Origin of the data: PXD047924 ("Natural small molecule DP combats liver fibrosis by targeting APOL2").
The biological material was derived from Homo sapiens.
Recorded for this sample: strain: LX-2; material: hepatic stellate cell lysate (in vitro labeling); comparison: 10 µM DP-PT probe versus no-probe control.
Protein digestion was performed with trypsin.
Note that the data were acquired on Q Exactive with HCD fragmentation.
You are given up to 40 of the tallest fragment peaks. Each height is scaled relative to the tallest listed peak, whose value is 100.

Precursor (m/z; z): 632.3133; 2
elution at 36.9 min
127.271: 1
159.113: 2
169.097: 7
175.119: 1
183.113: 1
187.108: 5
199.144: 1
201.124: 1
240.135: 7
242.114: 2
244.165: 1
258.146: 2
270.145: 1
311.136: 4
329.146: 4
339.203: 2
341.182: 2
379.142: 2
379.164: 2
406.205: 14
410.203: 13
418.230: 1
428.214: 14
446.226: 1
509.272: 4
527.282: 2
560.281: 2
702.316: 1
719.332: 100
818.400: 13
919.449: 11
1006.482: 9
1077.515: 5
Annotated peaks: 159.113 is a2, 169.097 is b2-H2O, 175.119 is y1, 183.113 is int(TV-H2O), 187.108 is b2, 201.124 is int(TV), 240.135 is b3-H2O, 258.146 is b3, 406.205 is y4, 418.230 is a5, 428.214 is b5-H2O, 446.226 is b5, 527.282 is b6-H2O, 719.332 is y7, 818.400 is y8, 919.449 is y9, 1006.482 is y10, 1077.515 is y11
Best match: VSASTVPTDGSSR
Estimated confidence: 99%
Modified residues: none; Calculated mass: 1262.6103 Da; Precursor mass error: +1.4 ppm; Matched intensity: 82%; Backbone bonds with an ion: 7 of 12; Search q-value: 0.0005; Protein's organism: Homo sapiens; Measured neutral mass: 1262.612 Da; Stretches of unproven order: V1-S2, P7-D9, G10-S12